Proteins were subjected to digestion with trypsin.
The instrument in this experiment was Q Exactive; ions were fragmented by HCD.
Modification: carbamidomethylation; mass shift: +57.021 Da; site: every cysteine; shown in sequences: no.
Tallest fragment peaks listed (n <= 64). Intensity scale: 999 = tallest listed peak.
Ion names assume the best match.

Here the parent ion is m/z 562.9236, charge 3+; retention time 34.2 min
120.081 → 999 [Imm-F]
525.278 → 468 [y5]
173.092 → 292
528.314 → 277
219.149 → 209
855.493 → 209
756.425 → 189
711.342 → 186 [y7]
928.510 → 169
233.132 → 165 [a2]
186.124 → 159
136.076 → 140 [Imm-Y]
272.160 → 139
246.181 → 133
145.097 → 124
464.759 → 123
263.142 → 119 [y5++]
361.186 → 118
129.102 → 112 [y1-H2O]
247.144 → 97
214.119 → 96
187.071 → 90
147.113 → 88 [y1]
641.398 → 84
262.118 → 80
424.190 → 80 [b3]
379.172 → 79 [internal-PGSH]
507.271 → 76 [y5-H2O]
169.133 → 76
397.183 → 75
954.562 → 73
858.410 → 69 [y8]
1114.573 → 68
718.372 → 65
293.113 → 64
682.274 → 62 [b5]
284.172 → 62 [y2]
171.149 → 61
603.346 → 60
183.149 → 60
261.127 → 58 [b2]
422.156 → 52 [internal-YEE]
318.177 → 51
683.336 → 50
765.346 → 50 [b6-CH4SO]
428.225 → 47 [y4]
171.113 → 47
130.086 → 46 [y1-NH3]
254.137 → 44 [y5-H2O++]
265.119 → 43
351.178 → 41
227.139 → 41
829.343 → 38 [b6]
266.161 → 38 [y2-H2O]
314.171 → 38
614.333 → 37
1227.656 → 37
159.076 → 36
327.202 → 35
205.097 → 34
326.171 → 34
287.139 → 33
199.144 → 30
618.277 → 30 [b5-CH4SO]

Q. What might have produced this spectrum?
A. M[Oxidation]LYEEFFGEPGSHK
Confidence: high
Lower-ranked matches: none
Likely also present: VFNVLGEPIDGKGDVK/3 at m/z 562.98, with y2 246.18, b2 247.14, b3 361.19, y6 603.35, y7 718.37, y9 928.51, y11 1114.57, y12 1227.66